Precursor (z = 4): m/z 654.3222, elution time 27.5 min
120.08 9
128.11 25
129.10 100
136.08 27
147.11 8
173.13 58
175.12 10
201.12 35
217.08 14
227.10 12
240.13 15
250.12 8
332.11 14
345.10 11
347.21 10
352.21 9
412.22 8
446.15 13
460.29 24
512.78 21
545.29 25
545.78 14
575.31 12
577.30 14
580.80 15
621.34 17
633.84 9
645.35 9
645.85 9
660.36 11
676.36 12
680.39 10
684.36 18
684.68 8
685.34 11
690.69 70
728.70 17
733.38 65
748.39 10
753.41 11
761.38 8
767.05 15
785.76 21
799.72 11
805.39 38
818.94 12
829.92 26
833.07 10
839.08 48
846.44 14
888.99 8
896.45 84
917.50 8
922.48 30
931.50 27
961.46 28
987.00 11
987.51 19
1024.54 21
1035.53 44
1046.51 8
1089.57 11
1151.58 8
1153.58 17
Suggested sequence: VTDDNPEGKYQTLEKYGTDLTAR [0.99]
Elemental formula: C112H176N30O42; Error: +1.5 ppm; Intensity explained: 63%; Protein: Chaperone protein ClpB (clpB, B2UQD4); Protein positions: 148-170; Precursor neutral mass: 2613.260 Da; Order taken from the database: G8-K9, T21-A22
What each peak is: y(8) 896.45 | y(18)+++ 690.69 | y(7) 733.38 | a(2) 173.13 | y(22)+++ 839.08 | y(18)++ 1035.53 | y(21)+++ 805.39 | b(2) 201.12 | y(16)++ 922.48 | imm. Y 136.08 | y(14)++ 829.92 | y(4) 460.29 | y(9)++ 512.78 | y(9) 1024.54 | y(17)++ isotope 987.51 | y(12)++ 684.36 | y(19)+++ 728.70 | y(10) 1153.58 | y(20)+++ 767.05 | y(10)++ 577.30 | internal TD 217.08 | internal TDD 332.11 | internal TDDN 446.15 | y(5) 575.31 | internal PE 227.10 | y(6) 676.36 | internal DDN 345.10 | y(17)++ 987.00 | y(1) 175.12 | y(3) 347.21 | y(13)++ 748.39 | y(11)++ 633.84 | internal PEGK 412.22

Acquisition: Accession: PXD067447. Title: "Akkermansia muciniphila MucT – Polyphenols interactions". The sample analysed here came from Akkermansia muciniphila ATCC BAA-835. Cleaved with trypsin. Acquired on Orbitrap Exploris 480 with HCD.